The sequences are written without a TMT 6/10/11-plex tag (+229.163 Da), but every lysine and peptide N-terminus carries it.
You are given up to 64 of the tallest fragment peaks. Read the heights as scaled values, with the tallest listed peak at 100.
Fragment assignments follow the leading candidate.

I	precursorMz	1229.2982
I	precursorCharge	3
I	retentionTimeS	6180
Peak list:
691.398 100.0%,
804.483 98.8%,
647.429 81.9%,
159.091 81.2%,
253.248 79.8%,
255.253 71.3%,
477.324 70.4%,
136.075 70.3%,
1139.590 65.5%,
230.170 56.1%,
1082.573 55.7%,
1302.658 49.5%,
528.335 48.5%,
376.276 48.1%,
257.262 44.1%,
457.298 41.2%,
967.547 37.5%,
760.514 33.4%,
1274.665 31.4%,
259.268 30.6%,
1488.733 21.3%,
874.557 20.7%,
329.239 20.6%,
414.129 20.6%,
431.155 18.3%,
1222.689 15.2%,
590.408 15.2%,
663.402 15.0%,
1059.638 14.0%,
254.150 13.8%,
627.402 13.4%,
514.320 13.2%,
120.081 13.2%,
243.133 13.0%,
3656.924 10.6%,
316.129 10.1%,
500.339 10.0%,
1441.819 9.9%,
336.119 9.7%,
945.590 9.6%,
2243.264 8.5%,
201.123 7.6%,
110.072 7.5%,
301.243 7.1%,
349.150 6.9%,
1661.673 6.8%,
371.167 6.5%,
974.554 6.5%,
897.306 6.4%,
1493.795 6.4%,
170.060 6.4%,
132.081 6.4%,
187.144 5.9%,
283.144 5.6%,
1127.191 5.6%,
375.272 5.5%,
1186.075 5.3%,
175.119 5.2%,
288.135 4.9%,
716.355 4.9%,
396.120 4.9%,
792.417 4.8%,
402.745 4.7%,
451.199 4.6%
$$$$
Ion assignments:
y1 +K	376.276
y2 +T	477.324
y3 +I	590.408
y4 +G	647.429
y5 +L	760.514
y6 +N	874.557
y7 +A	945.590
y8 +N	1059.638
b1 +V	329.239
b2 +Q	457.298
b3 +A	528.335
b4 +Y	691.398
b5 +L	804.483
b6 +Y	967.547
b7 +D	1082.573
b8 +G	1139.590
b9 +Y	1302.658
b10 +W	1488.733
a1	301.243
a3	500.339
a4	663.402
a9	1274.665
int IE	243.133
int WE-CO	288.135
int WE	316.129
int YDG	336.119
int YNA	349.150
int WED	431.155
imm(F)	120.081
imm(Y)	136.075
imm(W)	159.091
whole tag	230.170
Candidate peptides:
1) VQAYLYDGYWEDIGTIEAFYNANLGITK (99%)
Mods: only the fixed ones; Precursor mass error: -0.8 ppm; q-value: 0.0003; Residues whose order the peaks leave open: E11-Y20

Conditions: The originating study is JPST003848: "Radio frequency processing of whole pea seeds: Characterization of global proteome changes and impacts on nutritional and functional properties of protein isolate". Species: Lathyrus oleraceus subsp. oleraceus. Conditions of this sample: material: seed protein isolate. The digestion used trypsin. Spectra were acquired on Q Exactive.